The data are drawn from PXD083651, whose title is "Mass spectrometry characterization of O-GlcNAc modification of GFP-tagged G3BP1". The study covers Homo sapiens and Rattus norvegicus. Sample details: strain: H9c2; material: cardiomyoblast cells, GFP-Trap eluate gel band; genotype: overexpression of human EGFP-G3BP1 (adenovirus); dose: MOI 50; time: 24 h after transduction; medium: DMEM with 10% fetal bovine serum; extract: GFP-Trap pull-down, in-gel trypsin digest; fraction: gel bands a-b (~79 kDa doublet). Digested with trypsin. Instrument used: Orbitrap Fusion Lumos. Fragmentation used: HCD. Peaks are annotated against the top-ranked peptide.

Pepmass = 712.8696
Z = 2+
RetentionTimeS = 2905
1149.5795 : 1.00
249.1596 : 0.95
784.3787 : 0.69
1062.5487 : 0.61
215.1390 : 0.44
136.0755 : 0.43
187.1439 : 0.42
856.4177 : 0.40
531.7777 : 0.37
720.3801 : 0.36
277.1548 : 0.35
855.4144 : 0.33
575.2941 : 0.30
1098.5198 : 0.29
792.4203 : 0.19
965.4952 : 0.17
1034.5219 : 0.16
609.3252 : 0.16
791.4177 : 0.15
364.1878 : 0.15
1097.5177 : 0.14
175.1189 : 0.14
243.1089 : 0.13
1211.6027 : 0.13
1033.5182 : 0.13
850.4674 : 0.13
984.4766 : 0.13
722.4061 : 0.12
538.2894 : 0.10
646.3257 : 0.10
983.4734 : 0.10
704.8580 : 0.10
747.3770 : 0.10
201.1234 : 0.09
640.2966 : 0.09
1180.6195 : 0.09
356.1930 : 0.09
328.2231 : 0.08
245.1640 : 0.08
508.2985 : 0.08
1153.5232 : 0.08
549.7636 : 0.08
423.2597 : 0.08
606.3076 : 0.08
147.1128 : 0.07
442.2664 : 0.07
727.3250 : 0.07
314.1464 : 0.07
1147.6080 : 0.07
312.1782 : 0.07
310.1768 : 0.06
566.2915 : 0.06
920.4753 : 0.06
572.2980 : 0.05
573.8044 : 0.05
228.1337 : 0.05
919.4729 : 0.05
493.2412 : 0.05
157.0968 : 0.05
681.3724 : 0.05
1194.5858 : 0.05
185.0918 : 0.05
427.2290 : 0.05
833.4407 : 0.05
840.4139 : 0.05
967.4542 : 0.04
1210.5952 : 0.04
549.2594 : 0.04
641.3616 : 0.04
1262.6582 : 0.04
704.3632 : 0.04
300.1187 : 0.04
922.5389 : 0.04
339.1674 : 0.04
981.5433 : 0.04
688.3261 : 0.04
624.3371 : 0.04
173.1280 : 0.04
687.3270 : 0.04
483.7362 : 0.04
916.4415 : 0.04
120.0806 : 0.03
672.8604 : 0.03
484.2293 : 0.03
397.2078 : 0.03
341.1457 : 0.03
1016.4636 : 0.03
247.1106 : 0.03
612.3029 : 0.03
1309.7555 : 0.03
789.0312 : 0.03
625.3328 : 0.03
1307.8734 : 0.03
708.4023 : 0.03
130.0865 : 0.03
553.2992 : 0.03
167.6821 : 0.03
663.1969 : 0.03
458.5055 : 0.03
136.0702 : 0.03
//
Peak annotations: 175.1189 y1 +R | 312.1782 y2 +H | 572.2980 y4 +M(ox)L | 687.3270 y5 +D | 784.3787 y6 +P | 855.4144 y7 +A | 983.4734 y8 +Q | 1097.5177 y9 +N | 549.2594 y9(2+) | 1210.5952 y10 +L | 215.1390 b2 +TL | 328.2231 b3 +L | 442.2664 b4 +N | 641.3616 b6 +QA | 508.2985 y4-CH4SO | 720.3801 y6-CH4SO | 791.4177 y7-CH4SO | 919.4729 y8-CH4SO | 1033.5182 y9-CH4SO | 553.2992 b5-NH3 | 624.3371 b6-NH3 | 187.1439 a2 | 704.3632 parent-NH3(2+) | 314.1464 int(NQA) | 356.1930 int(LNQ) | 427.2290 int(LNQA) | 920.4753 y8-CH4SO 13C | 984.4766 y8 13C | 1034.5219 y9-CH4SO 13C
Top hit: TLLNQAPDM(ox)LHR (prob. 0.99)
PTMs: oxidation on M9
Molecular formula: C60H101N19O19S
Bond coverage: 9 of 11
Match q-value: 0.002
Observed mass: 1423.725 Da
Specificity: one end was not made by the enzyme
Order taken from the database: T1-L2, M9-L10